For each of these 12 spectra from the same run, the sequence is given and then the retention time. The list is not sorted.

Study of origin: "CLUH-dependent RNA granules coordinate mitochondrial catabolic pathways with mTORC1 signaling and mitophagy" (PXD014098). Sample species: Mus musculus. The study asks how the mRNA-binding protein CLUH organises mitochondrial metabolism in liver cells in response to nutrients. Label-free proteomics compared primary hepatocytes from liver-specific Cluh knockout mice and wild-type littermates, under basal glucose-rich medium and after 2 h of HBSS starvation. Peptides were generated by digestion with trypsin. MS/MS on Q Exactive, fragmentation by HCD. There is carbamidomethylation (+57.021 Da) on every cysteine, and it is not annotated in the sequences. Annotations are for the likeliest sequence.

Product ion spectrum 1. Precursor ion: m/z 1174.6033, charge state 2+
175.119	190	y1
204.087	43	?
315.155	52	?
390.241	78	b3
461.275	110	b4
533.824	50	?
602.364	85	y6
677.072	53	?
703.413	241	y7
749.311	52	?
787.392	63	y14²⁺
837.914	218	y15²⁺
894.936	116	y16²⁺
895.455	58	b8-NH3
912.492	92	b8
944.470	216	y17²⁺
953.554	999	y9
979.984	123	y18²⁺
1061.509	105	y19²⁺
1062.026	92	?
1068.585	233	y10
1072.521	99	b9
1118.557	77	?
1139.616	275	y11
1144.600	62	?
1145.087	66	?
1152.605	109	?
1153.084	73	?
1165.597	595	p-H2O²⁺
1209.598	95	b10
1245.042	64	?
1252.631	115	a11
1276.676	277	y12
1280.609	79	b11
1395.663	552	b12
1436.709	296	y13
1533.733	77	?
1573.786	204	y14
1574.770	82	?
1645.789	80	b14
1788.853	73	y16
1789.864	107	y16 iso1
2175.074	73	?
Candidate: LLYAVNTHCHADHITGTGVLR
Est. probability: 0.99
RT (min): 92.1

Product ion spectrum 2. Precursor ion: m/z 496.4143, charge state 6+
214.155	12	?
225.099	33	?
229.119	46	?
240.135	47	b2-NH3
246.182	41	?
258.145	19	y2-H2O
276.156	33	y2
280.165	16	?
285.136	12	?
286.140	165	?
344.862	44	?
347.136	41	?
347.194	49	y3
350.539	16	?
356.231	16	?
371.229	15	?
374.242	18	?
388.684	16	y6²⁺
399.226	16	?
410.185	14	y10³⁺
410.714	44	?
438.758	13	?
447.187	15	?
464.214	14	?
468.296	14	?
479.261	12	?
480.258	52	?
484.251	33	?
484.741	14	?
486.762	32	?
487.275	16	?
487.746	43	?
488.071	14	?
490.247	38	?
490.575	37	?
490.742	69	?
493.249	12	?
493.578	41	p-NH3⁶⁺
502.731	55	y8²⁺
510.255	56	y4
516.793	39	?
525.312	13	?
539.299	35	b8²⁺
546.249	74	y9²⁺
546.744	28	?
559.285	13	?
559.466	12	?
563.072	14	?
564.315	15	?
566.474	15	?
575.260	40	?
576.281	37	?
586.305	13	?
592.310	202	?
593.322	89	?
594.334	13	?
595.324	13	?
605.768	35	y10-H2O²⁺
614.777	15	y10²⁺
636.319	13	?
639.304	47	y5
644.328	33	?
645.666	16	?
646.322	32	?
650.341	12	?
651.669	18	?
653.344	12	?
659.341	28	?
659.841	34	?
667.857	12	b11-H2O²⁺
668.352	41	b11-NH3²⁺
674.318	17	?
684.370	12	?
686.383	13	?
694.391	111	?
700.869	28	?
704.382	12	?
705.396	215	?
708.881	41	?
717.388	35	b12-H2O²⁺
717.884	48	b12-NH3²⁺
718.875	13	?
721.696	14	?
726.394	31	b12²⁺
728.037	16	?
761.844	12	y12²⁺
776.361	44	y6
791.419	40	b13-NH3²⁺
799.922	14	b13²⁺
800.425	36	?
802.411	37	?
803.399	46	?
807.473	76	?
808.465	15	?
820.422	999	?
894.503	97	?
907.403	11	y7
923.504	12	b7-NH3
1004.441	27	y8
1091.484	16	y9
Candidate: KQIDRLWHTSSVFFHSPMHEYAEK
Est. probability: 0.99
RT (min): 117.9

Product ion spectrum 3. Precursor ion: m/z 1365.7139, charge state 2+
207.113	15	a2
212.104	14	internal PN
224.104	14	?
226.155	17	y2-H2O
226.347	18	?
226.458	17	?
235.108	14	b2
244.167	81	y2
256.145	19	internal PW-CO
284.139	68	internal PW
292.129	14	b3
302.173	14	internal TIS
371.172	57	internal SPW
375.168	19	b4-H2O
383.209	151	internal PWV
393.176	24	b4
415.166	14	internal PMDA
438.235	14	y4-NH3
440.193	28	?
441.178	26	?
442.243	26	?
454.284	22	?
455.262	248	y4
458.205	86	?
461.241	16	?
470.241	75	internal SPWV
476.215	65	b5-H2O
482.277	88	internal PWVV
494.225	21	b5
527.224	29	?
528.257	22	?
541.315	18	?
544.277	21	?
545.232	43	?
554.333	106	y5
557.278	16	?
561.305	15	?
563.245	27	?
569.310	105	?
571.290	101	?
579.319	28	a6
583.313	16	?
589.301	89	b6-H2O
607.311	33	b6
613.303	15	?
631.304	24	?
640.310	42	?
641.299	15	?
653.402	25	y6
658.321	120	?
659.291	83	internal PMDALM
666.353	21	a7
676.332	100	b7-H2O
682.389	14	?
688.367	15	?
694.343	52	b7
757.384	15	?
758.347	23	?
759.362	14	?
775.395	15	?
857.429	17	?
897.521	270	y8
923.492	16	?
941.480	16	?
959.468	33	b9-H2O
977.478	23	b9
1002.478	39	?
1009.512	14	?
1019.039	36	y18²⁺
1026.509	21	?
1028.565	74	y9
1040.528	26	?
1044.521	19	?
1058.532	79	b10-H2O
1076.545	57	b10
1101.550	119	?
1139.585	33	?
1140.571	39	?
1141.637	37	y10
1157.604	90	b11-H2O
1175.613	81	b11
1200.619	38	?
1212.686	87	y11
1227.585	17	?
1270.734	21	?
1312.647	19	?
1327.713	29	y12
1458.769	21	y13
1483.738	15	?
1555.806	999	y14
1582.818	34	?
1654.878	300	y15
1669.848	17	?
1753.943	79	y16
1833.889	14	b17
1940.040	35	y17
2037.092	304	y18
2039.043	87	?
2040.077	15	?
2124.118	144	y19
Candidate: SFGTTISPWVVPMDALMPFVVPNPK
Est. probability: 0.99
RT (min): 227.5

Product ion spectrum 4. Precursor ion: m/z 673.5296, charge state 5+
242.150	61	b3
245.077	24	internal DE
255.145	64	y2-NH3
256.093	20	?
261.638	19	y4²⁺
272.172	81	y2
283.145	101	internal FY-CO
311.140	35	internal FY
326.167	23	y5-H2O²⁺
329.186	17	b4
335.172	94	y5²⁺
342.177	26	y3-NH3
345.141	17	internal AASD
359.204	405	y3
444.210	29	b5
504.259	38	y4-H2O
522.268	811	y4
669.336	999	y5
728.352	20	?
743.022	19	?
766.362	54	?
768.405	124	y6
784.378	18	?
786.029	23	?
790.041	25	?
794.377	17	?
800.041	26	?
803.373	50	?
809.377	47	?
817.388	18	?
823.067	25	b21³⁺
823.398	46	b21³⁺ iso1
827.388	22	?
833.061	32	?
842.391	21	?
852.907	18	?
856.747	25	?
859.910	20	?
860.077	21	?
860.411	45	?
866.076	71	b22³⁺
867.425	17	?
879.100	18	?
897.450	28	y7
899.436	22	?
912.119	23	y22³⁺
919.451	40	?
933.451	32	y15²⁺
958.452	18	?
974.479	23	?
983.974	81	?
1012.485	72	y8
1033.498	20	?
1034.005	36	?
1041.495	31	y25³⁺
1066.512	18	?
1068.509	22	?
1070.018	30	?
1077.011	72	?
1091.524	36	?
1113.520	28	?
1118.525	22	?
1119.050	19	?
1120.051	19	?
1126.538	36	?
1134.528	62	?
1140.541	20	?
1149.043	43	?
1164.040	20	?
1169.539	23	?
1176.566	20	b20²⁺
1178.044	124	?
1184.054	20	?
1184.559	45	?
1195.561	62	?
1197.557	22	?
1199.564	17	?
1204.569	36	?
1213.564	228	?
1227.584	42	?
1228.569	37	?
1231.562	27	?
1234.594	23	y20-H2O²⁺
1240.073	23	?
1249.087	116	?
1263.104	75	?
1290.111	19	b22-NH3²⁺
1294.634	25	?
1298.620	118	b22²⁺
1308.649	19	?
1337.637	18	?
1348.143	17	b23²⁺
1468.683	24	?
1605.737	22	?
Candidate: VAASDWTFLHCLPRKPEEVDDEVFYSPR
Est. probability: 0.99
RT (min): 160.5

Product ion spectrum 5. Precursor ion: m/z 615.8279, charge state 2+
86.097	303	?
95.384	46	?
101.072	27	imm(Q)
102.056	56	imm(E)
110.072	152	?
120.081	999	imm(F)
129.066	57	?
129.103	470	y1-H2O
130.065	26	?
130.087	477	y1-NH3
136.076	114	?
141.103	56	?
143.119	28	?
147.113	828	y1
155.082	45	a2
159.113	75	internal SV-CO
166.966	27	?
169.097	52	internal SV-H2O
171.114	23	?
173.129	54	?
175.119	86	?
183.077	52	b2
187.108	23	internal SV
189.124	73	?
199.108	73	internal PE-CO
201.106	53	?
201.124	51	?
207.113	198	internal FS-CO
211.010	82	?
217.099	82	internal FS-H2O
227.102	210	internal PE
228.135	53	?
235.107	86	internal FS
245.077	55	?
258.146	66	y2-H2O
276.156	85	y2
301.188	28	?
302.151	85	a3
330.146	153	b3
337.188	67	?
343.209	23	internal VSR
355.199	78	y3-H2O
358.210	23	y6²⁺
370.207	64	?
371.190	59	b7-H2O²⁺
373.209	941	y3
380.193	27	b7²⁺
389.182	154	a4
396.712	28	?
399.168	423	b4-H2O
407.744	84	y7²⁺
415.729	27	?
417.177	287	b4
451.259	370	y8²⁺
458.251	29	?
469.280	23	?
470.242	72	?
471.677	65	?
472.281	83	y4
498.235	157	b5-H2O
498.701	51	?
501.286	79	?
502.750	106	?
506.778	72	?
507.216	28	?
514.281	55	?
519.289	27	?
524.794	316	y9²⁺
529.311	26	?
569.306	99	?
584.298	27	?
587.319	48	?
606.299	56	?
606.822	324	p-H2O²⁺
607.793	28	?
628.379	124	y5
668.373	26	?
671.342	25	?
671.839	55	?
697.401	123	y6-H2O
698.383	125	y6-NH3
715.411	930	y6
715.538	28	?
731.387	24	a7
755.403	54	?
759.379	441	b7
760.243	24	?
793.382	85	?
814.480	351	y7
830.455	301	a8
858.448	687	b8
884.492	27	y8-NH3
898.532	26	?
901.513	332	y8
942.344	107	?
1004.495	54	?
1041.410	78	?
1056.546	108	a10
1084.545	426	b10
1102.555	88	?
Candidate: [Gln->pyro-Glu]-QAFSVSRVPEK
Est. probability: 0.99
RT (min): 82.4

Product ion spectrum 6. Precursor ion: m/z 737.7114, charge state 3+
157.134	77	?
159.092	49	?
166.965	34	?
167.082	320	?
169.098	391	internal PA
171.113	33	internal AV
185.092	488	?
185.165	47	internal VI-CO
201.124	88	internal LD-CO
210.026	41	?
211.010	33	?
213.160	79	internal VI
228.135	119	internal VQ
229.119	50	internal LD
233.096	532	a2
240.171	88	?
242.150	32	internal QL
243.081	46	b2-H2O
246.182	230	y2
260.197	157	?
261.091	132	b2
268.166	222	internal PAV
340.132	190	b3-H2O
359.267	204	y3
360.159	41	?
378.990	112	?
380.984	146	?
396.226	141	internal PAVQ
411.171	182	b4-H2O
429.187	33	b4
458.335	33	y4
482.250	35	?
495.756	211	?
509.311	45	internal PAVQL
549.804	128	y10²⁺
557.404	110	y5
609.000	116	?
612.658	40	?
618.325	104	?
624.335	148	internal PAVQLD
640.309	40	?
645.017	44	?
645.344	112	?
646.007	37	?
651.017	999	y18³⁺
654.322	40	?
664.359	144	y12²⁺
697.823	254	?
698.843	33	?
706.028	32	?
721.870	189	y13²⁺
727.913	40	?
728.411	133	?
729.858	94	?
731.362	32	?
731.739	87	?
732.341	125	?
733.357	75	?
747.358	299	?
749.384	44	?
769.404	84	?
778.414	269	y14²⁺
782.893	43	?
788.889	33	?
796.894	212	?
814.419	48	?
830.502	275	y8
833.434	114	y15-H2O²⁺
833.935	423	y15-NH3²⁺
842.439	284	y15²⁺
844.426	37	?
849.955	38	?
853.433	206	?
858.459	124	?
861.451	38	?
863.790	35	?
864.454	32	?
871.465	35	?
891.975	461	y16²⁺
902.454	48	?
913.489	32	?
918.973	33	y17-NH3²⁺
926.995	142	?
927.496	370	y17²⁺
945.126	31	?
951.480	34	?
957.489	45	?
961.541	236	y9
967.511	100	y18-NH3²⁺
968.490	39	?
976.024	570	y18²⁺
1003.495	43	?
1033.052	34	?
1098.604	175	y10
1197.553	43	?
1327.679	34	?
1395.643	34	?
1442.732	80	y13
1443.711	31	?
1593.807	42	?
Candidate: EMPAVQLDTQHMGTDVVIVK
Est. probability: 0.99
RT (min): 144.4

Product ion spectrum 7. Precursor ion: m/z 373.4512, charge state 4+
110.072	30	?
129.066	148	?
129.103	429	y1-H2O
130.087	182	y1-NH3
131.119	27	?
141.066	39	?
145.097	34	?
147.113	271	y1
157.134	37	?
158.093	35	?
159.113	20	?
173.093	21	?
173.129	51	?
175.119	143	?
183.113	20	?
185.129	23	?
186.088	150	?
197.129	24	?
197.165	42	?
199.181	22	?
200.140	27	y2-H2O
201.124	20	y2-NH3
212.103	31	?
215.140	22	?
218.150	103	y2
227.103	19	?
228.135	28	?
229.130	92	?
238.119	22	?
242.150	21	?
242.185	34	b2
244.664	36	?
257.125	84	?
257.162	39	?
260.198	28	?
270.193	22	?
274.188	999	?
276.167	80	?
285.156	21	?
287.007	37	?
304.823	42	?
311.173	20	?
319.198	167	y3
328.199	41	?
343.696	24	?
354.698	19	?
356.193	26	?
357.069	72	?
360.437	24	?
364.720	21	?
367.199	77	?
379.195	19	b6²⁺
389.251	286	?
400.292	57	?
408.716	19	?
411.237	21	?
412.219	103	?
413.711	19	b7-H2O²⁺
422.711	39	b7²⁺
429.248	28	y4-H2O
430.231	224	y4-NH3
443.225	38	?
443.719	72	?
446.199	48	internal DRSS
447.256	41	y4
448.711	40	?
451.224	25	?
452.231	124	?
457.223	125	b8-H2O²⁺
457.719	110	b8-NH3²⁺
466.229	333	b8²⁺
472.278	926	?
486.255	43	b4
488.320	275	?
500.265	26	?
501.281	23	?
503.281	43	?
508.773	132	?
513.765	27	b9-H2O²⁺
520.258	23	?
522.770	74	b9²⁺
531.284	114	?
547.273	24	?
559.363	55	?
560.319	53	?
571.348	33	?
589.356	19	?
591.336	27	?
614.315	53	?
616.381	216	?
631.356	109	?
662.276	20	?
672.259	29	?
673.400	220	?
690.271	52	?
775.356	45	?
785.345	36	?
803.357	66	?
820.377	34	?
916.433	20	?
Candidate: KLEDDRSSLQTAK
Est. probability: 0.99
RT (min): 26.5

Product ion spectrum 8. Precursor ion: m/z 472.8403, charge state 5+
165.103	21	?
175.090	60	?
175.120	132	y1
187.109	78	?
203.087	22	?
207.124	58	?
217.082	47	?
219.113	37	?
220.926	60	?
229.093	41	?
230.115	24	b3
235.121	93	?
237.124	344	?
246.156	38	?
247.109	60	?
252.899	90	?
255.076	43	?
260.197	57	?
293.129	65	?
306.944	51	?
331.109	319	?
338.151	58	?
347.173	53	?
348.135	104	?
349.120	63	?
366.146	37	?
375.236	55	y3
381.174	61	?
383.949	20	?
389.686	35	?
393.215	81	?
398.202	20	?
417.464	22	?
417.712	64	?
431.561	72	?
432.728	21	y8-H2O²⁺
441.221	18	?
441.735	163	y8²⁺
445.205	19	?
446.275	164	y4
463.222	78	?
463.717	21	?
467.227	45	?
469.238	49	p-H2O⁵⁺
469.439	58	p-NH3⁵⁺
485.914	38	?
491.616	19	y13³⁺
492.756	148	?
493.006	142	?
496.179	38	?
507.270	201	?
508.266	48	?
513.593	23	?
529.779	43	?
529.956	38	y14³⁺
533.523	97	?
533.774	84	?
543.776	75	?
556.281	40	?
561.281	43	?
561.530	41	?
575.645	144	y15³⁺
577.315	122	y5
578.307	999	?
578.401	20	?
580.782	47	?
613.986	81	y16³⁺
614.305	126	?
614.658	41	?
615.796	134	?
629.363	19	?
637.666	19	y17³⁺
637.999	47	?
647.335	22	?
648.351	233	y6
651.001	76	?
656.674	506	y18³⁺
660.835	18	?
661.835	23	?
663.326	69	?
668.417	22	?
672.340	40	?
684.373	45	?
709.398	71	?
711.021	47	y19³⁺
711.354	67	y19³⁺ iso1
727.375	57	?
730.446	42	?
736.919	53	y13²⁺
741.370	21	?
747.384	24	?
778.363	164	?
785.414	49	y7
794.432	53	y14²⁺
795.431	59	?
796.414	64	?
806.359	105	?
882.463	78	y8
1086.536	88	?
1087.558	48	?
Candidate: GATYGADHDLARLHPHAMASIR
Est. probability: 0.99
RT (min): 79.8

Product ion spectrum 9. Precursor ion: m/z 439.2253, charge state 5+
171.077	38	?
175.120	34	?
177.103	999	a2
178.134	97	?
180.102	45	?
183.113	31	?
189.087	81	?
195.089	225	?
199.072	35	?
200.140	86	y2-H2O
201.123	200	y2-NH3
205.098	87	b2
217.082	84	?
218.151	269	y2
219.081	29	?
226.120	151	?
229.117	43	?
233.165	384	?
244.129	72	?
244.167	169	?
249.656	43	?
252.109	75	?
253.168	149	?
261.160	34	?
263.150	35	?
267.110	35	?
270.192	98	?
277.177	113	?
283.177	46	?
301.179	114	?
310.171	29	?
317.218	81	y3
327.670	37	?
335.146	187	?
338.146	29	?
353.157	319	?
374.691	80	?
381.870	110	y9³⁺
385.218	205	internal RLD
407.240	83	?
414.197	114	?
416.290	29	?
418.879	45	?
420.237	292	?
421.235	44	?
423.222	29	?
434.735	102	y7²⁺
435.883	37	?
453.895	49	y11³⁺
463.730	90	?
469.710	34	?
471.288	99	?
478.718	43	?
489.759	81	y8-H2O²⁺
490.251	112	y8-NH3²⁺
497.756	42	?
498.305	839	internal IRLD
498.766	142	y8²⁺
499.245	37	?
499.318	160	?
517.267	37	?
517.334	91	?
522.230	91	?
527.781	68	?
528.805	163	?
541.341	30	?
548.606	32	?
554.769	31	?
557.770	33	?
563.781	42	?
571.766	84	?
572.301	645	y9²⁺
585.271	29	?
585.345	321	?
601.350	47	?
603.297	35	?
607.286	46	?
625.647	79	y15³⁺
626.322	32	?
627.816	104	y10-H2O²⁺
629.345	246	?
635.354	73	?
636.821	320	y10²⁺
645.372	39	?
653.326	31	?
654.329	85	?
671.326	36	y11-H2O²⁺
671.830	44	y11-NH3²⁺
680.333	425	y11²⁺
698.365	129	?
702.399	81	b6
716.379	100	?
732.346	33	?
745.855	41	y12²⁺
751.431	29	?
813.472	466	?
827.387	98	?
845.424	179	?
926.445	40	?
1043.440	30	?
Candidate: GFIRLDMSEFQERHEVAK
Est. probability: 0.99
RT (min): 118.6

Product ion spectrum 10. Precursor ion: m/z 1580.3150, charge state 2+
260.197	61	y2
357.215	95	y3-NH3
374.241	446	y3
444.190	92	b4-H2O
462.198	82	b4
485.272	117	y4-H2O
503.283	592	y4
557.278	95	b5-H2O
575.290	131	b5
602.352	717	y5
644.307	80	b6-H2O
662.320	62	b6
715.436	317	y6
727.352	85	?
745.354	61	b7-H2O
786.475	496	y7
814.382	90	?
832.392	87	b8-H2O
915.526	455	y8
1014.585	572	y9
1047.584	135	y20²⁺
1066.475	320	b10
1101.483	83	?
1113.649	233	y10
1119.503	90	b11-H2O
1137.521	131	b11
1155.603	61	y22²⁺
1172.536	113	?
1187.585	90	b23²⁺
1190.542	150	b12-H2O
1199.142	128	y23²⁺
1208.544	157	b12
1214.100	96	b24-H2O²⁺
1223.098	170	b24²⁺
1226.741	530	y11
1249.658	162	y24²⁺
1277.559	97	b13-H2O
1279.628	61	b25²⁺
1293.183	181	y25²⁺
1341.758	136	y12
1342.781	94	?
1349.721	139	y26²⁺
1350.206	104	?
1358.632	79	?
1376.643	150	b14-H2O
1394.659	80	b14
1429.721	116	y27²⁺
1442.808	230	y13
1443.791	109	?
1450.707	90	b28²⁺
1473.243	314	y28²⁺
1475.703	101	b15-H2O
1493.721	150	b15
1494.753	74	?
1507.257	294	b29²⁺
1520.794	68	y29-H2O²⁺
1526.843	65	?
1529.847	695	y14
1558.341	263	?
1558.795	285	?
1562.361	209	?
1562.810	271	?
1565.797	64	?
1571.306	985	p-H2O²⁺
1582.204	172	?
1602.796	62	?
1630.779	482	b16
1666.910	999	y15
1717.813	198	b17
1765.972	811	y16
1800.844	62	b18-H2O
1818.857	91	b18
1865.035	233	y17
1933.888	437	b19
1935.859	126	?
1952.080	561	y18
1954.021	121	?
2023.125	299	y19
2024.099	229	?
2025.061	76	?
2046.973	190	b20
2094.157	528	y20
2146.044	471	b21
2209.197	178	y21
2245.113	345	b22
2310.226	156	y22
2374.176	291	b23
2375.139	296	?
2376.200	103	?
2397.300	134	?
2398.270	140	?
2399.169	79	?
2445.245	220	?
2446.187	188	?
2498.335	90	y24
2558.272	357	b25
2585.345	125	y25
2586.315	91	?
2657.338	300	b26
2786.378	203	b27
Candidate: TLSCLSTSTDAASVVHSTDLVVEAIVENLK
Est. probability: 0.99
RT (min): 226.8

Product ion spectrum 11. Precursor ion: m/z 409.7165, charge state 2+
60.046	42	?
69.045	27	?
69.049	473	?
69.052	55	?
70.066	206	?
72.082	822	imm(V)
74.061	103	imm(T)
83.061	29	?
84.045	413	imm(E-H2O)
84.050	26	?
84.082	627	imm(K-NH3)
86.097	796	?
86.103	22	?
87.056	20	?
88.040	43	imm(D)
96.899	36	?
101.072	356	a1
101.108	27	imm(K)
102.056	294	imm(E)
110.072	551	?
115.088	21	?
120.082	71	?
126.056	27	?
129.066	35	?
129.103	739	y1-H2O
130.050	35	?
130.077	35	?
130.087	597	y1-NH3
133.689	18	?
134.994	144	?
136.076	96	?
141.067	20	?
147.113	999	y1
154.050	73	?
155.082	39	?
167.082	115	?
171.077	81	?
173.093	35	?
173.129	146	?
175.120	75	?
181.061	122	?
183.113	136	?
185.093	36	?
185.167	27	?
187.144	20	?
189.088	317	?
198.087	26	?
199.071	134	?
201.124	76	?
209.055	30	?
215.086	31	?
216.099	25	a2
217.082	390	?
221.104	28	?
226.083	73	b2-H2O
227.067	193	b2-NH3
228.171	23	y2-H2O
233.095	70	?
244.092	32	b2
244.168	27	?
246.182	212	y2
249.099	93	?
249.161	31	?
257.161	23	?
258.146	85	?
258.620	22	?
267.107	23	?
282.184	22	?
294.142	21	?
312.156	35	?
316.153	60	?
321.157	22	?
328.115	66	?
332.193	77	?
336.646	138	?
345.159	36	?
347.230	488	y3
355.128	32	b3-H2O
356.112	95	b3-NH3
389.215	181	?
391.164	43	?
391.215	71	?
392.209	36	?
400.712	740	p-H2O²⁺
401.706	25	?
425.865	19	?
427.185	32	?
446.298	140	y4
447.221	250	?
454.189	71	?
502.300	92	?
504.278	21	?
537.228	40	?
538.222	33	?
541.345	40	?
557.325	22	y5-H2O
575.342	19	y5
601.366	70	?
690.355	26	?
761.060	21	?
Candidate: QDEVTVK
Est. probability: 0.99
RT (min): 21.0

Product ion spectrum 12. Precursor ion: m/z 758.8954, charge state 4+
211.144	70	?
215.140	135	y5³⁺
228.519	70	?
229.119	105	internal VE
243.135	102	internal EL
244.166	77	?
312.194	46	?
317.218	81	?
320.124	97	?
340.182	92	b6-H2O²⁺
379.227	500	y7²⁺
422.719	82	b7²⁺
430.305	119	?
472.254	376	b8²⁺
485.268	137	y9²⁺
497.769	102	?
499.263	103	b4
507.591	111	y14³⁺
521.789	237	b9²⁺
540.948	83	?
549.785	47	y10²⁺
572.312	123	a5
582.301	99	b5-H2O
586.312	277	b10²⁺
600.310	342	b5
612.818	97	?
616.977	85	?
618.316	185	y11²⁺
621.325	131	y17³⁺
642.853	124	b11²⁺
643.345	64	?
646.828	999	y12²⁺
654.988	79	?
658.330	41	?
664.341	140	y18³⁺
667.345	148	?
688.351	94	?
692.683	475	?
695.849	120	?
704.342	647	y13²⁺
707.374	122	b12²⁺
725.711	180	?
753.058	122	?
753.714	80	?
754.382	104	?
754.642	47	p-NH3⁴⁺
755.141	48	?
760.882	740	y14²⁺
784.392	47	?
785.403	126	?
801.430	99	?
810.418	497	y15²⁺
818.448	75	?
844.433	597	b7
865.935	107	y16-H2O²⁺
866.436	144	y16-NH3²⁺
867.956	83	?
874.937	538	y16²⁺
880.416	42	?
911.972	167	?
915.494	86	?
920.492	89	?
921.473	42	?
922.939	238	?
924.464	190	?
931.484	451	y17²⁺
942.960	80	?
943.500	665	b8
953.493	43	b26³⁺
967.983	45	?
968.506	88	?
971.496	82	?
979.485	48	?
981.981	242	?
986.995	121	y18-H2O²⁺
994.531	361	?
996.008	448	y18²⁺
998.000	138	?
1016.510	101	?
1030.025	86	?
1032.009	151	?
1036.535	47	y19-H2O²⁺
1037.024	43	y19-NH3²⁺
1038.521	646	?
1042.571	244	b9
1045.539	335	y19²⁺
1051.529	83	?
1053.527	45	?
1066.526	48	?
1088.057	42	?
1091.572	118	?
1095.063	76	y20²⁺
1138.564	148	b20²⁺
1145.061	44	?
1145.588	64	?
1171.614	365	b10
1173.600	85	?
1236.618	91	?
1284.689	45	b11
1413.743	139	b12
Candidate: RDVQTPFVVELEVLDGHEPDGGQRLAR
Est. probability: 0.99
RT (min): 157.7